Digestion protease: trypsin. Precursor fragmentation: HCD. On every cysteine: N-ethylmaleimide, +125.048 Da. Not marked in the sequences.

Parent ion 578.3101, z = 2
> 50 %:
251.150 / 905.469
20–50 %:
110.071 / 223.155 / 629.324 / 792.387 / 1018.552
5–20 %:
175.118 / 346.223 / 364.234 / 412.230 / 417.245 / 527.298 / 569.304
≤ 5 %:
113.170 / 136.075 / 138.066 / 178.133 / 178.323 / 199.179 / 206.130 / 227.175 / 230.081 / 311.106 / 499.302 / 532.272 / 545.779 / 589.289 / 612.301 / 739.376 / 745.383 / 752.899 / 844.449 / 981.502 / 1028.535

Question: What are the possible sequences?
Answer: {"HLLYPDIER": "confident"}

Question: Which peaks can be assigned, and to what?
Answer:
175.118  y1
417.245  y3
532.272  y4
629.324  y5
792.387  y6
905.469  y7
1018.552  y8
251.150  b2
364.234  b3
527.298  b4
739.376  b6
981.502  b8
612.301  y5-NH3
346.223  b3-H2O
223.155  a2
499.302  a4
569.304  prec-H2O^2
199.179  int. LL-CO
227.175  int. LL
110.071  H immonium
136.075  Y immonium